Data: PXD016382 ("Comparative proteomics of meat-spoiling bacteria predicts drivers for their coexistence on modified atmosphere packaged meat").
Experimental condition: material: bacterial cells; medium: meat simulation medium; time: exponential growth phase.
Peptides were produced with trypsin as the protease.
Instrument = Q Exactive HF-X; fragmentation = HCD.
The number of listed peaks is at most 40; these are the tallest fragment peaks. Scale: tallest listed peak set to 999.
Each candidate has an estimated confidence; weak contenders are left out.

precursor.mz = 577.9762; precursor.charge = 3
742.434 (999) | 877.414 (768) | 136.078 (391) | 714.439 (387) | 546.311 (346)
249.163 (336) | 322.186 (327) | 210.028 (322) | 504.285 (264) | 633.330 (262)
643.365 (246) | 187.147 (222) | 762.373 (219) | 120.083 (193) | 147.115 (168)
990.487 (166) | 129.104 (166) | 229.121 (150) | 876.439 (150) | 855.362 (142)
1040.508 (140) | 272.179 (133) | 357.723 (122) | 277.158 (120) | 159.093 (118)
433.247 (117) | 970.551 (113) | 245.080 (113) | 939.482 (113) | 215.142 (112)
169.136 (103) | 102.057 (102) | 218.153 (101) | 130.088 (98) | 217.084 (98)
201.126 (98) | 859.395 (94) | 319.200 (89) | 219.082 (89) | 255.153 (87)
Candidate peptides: {"FRIEPVIDEEANTAK": 0.99}
Molecular formula: C76H122N20O26
Theoretical neutral mass: 1730.8839 Da
Bonds covered: 10 of 14
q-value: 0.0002
Source protein: DNA polymerase III PolC-type (polC, A0AAW9JNV0)
Residues: 160-174
Protein's organism: Carnobacterium maltaromaticum
Residues the ladder does not order: F1-E4, I7-D8
Annotation: E immonium 102.057, F immonium 120.083, y1-H2O 129.104, y1-NH3 130.088, y1 147.115, y2-NH3 201.126, internal DE-CO 217.084, y2 218.153, internal ID 229.121, internal DE 245.080, y3 319.200, b5^2 322.186, y4 433.247, y5 504.285, b4 546.311, y6 633.330, b5 643.365, a6 714.439, b6 742.434, y7 762.373, y8-H2O 859.395, b8 970.551, y9 990.487